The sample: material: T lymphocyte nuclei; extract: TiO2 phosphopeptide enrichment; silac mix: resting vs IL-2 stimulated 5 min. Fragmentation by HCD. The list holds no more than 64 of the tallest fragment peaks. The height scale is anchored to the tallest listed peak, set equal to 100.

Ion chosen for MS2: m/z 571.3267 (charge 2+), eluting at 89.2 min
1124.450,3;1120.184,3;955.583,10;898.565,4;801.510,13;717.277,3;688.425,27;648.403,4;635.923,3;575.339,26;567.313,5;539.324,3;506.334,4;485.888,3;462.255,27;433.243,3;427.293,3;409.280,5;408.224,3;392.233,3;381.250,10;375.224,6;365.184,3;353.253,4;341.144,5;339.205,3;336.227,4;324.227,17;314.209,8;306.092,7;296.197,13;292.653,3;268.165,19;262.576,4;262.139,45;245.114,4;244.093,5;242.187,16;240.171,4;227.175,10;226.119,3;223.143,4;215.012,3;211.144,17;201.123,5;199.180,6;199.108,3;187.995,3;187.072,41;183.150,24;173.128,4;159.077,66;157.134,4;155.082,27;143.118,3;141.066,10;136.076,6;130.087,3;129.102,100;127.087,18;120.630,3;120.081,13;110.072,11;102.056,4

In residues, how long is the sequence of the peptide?
It has 11 residues.

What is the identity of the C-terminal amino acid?
D, that is, aspartate.

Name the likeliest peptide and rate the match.
1) DAGPLLISLKD | 0.99

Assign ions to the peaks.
[(159.077, "a2"), (187.072, "b2"), (226.119, "internal-AGP"), (244.093, "b3"), (245.114, "y2-NH3"), (262.139, "y2"), (268.165, "internal-GPL"), (296.197, "internal-LIS-H2O"), (314.209, "internal-LIS"), (324.227, "internal-PLL"), (339.205, "internal-AGPL"), (341.144, "b4"), (375.224, "y3"), (381.250, "internal-GPLL"), (427.293, "internal-LLIS"), (462.255, "y4"), (567.313, "b6"), (575.339, "y5"), (688.425, "y6"), (801.510, "y7"), (898.565, "y8"), (955.583, "y9")]

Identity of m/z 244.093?
The peak at m/z 244.093 belongs to b3, i.e. the first 3 residues (DAG), charge 1+.

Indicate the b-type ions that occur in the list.
b2, b3, b4 and b6.

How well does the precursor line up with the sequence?
Calculated m/z: 571.3268; error: -0.2 ppm.